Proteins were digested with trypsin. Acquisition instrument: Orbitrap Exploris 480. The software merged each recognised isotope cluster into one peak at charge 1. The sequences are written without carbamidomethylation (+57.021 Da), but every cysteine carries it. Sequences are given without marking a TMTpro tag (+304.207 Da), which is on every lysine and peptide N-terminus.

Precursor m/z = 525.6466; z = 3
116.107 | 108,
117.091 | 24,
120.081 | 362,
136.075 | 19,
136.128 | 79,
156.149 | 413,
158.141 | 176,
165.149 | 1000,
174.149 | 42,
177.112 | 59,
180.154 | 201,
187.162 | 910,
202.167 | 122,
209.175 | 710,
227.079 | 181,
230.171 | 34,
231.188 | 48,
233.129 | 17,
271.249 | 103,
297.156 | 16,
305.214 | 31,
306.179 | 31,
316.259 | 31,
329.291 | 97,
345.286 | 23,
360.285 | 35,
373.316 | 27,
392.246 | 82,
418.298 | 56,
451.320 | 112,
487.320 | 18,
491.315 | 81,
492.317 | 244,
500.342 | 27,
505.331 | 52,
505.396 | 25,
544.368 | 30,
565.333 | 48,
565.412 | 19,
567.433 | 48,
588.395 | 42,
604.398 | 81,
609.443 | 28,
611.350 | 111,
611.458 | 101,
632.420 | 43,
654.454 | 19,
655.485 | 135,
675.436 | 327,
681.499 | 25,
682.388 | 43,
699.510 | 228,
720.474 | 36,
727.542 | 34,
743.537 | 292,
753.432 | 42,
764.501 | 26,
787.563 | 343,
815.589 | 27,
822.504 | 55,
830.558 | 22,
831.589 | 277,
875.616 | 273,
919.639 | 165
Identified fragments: 451.320 = y1 +K | 611.350 = y2 +C | 306.179 = y2^2+ | 682.388 = y3 +A | 418.298 = b1 +L | 505.331 = b2 +S | 604.398 = b3 +V | 675.436 = b4 +A | 822.504 = b5 +F | 487.320 = b2-18 | 120.081 = imm. F | 305.214 = whole tag
Matches:
- LSVAFAACK: very high, 99%
Modifications: only the fixed ones
Theoretical neutral mass: 1573.9147 Da
Mass error: +2.1 ppm
Explained intensity: 15%
Bond coverage: 8 of 8
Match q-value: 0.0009
Neutral mass: 1573.918 Da